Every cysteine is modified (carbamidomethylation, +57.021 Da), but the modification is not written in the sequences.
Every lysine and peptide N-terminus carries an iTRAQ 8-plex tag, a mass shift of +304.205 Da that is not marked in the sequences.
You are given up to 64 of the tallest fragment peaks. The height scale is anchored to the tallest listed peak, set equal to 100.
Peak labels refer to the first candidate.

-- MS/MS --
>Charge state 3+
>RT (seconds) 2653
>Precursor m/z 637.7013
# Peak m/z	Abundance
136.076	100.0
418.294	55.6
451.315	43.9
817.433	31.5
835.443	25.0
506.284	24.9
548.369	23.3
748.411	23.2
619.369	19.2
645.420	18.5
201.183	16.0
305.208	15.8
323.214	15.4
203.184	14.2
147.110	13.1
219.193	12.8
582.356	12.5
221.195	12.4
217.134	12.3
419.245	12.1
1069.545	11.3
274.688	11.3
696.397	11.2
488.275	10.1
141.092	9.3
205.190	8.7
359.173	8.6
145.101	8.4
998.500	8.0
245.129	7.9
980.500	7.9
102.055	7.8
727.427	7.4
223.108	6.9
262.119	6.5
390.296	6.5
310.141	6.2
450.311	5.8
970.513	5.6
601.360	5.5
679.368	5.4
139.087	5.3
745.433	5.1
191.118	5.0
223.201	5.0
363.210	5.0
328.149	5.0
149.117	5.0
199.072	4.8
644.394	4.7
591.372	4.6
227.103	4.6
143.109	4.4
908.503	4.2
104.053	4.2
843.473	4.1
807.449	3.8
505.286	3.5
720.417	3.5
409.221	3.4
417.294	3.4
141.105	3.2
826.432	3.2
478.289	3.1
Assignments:
451.315 y(1) +K
548.369 y(2) +P
274.688 y(2)^2
645.420 y(3) +P
323.214 y(3)^2
418.294 b(1) +I
644.394 b(3) +PE
745.433 b(4) +T
908.503 b(5) +Y
727.427 b(4)-18
390.296 a(1)
310.141 PET-18 internal
328.149 PET internal
102.055 imm(E)
136.076 imm(Y)
305.208 tag ion
Potential peptides: {"IPETYPFNPPK": 0.98}
Theoretical neutral mass: 1910.0763 Da
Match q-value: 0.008
Residues the ladder does not order: P2-E3, P6-N8
Likely also present: NSLESYAFNMK (3+), giving b(2) 506.284, y(2) 582.356, b(3) 619.369, y(3) 696.397, b(4) 748.411, b(5) 835.443, b(6) 998.500, b(7) 1069.545

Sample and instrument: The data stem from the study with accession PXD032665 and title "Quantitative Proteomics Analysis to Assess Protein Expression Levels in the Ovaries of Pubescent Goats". Sample source (organism): Capra hircus. Sample conditions: strain: Anhui white goat; material: ovary; itraq mix: prepubertal and pubertal ovaries. Protease for the digest: trypsin. Measurements were performed with Q Exactive HF as the instrument.